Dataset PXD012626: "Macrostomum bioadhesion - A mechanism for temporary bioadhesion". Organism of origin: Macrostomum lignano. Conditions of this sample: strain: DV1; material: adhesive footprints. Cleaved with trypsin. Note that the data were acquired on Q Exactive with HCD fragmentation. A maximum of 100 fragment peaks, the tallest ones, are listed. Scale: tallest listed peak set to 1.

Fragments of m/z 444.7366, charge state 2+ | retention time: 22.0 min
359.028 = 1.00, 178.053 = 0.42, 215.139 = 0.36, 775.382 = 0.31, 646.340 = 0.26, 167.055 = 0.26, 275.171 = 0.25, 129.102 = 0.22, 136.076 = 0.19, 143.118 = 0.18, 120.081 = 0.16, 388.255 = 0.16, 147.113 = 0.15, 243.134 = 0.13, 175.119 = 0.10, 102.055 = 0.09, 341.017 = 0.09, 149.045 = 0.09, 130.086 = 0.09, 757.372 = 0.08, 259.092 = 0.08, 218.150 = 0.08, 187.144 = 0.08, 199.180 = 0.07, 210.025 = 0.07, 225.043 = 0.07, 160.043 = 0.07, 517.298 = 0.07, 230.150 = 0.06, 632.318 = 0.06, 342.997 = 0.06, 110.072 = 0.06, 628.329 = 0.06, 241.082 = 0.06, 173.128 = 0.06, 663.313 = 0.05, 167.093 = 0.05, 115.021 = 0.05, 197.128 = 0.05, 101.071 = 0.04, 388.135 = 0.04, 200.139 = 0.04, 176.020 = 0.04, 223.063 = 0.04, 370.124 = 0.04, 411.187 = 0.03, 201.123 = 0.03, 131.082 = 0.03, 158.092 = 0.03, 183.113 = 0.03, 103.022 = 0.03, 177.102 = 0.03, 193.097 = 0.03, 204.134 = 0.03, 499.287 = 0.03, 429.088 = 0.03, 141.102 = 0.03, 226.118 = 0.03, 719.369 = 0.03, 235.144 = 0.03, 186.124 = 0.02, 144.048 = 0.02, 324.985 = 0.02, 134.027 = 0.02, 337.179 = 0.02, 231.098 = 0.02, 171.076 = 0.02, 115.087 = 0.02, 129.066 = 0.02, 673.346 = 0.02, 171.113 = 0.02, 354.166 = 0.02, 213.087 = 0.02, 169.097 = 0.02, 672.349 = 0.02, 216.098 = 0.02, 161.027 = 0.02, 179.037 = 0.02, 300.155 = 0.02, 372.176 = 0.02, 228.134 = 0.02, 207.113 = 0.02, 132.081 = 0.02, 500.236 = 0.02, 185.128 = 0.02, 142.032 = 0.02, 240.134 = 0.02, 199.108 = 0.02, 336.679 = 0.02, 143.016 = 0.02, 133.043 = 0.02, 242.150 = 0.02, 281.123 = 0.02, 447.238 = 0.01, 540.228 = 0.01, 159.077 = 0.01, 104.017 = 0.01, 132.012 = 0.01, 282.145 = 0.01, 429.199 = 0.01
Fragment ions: 215.139 (a2), 775.382 (y7), 646.340 (y6), 275.171 (y3), 129.102 (y1-H2O), 388.255 (y4), 147.113 (y1), 243.134 (b2), 102.055 (Imm-E), 130.086 (y1-NH3), 757.372 (y7-H2O), 218.150 (y2), 517.298 (y5), 628.329 (y6-H2O), 388.135 (internal-EEE), 200.139 (y2-H2O), 370.124 (internal-EEE-H2O), 201.123 (y2-NH3), 499.287 (y5-H2O), 354.166 (b3-H2O), 300.155 (internal-ELG), 372.176 (b3), 242.150 (internal-LGA), 282.145 (internal-ELG-H2O), 429.199 (internal-EELG)
Interpretation: IEEELGAK
Posterior probability: 99%
Modified residues: none | Elemental formula: C38H65N9O15 | Calculated mass: 887.4600 Da | Precursor error: -1.5 ppm | Intensity explained: 36% | Bonds covered: 7 of 7 | Precursor neutral mass: 887.459 Da